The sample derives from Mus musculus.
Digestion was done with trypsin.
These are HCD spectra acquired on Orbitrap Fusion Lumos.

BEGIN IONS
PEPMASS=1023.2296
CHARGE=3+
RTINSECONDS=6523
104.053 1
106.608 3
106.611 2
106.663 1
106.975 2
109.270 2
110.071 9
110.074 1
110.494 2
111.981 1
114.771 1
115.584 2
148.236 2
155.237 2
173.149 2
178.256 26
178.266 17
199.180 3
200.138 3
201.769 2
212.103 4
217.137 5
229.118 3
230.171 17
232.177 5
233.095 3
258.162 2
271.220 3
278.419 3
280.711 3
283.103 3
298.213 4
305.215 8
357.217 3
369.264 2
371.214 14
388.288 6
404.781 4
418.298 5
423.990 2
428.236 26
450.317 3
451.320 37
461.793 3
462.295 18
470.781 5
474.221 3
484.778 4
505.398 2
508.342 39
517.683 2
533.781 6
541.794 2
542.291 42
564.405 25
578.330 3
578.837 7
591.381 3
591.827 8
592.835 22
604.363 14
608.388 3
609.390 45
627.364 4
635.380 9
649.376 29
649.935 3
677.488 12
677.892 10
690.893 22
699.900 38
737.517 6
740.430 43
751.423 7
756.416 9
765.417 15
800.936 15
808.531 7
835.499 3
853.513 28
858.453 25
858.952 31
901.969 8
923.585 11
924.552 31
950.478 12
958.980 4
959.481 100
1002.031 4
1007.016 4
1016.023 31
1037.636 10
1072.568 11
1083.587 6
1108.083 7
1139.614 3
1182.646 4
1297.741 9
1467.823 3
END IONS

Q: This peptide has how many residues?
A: Its length is 20 residues.

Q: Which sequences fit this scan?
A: [+304.2071]-K[+304.2071]ADC[+57.0215]TITMADSDLLALMTGK[+304.2071]
ID confidence: near certain, 99%

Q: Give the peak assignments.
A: 104.053 -> immonium M, 229.118 -> int(DL), 233.095 -> int(TM), 298.213 -> int(LLA), 305.215 -> whole tag, 369.264 -> b1++, 404.781 -> b2++, 451.320 -> y1, 462.295 -> b3++, 508.342 -> y2, 591.381 -> y3-H2O, 592.835 -> b5++, 609.390 -> y3, 649.376 -> b6++, 690.893 -> b7-H2O++, 699.900 -> b7++, 737.517 -> b1, 740.430 -> y4, 756.416 -> b8-H2O++, 765.417 -> b8++, 800.936 -> b9++, 835.499 -> y5-H2O, 853.513 -> y5, 858.453 -> b10++, 858.952 -> b10++ 13C, 901.969 -> b11++, 923.585 -> b3, 924.552 -> y6, 950.478 -> b12-H2O++, 959.481 -> b12++, 1007.016 -> b13-H2O++, 1016.023 -> b13++, 1037.636 -> y7, 1072.568 -> b14++, 1108.083 -> b15++, 1297.741 -> b6

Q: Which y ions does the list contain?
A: y1, y2, y3, y4, y5, y6 and y7.

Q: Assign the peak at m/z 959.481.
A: That's b12++ at m/z 959.481, in other words the first 12 residues (KADCTITMADSD), charge 2+.